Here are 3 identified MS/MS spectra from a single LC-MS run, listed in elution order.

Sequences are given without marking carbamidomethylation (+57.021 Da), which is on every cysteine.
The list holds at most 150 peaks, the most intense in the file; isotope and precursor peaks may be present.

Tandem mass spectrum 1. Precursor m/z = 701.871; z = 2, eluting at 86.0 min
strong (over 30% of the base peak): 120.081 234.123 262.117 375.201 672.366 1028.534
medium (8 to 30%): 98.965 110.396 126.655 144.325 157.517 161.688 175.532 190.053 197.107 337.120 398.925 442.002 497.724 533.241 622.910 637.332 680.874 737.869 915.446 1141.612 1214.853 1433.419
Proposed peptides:
1. NFLLQDPETVAR (90%)
Fragment matches: 672.366 [y6], 262.117 [b2], 120.081 [imm F], 375.201 [b3], 1028.534 [y9], 234.123 [a2], 1141.612 [y10], 915.446 [y8]

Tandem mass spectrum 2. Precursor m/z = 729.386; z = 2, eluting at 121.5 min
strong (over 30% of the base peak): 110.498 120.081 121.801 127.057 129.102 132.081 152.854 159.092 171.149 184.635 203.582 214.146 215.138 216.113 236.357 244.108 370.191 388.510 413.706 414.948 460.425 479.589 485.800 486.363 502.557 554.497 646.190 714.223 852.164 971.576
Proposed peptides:
1. GWNEEDLQLLIK (90%)
Fragment matches: 216.113 [a2], 159.092 [imm W], 129.102 [y1-H2O], 971.576 [y8], 714.223 [b6-NH3], 244.108 [b2], 486.363 [y4]

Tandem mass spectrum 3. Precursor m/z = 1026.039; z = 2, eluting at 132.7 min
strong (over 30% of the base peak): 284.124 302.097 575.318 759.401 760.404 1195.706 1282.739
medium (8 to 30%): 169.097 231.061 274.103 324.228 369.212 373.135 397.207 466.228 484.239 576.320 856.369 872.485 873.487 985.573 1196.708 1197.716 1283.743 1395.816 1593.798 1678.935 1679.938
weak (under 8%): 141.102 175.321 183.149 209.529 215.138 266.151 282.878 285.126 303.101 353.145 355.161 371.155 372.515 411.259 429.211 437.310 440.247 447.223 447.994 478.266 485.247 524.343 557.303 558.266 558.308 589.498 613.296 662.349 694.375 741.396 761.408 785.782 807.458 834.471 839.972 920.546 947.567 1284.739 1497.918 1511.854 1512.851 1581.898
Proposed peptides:
1. DDAAPADLSPILLPSPPAYK (99%)
Fragment matches: 759.401 [y7], 575.318 [y5], 1195.706 [y11], 284.124 [internal-PAD], 302.097 [b3], 1282.739 [y12], 760.404 [y7 M+1], 872.485 [y8], 1196.708 [y11 M+1], 484.239 [internal-PADLS], 1197.716 [y11 M+2], 231.061 [b2], 1678.935 [y16], 576.320 [y5 M+1], 397.207 [internal-PADL], 985.573 [y9], 873.487 [y8 M+1], 373.135 [b4], 1679.938 [y16 M+1], 169.097 [internal-AP], 1283.743 [y12 M+1], 324.228 [internal-PIL], 856.369 [b9], 274.103 [a3], 1395.816 [y13], 437.310 [internal-PILL], 839.972 [y16 2+], 1284.739 [y12 M+2], 411.259 [internal-LSPI], 141.102 [internal-AP-CO], 761.408 [y7 M+2], 285.126 [internal-PAD M+1], 613.296 [internal-PSPPAY], 741.396 [y7-H2O], 662.349 [y6], 303.101 [b3 M+1], 1581.898 [y15], 478.266 [y4], 429.211 [internal-PPAY], 485.247 [internal-PADLS M+1], 266.151 [internal-PPA], 355.161 [internal-DAAP]

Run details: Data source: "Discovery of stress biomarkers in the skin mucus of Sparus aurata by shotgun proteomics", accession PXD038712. Source organism: Sparus aurata. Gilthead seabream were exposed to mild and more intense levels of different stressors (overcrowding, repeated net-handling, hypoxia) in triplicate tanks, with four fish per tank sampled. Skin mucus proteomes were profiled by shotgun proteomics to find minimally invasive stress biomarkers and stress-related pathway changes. Conditions of this sample: material: skin mucus; treatment: hypoxia. The proteins had been digested by trypsin. The instrument in this experiment was Q Exactive.